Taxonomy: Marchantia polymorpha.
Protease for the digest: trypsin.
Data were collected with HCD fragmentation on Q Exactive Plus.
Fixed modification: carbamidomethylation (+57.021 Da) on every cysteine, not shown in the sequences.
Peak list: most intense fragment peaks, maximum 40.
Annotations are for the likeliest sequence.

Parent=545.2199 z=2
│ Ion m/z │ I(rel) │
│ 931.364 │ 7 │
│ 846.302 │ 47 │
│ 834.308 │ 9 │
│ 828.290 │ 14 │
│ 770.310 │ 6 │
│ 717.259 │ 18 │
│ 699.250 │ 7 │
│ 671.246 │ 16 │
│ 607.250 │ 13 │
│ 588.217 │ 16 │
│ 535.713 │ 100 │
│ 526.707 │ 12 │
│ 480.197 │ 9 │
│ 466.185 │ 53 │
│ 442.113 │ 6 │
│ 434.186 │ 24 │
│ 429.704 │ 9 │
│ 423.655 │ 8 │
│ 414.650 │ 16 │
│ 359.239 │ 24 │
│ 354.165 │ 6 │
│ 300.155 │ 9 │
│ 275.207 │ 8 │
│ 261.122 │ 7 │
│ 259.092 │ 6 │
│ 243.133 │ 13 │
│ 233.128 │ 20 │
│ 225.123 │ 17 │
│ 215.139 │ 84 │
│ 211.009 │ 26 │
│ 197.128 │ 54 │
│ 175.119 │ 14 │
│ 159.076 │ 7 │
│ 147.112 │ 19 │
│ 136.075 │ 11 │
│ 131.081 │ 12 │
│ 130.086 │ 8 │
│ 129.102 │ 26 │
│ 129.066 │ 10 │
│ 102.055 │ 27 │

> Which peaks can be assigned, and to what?
a2 (131.081) | imm(Y) (136.075) | b2 (159.076) | y1 (175.119) | y7-CH4SO^2 (434.186) | y7^2 (466.185) | y5-CH4SO (607.250) | y5 (671.246) | y6-CH4SO (770.310) | y6 (834.308) | y7 (931.364)

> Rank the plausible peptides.
1. SAPYSM[+15.9949]M[+15.9949]DR, 99%

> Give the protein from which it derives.
NAD-dependent epimerase/dehydratase domain-containing protein (AXG93_1757s1090, A0A176WNV3), residues 196 to 204.

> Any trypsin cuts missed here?
No.

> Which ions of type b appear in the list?
b2.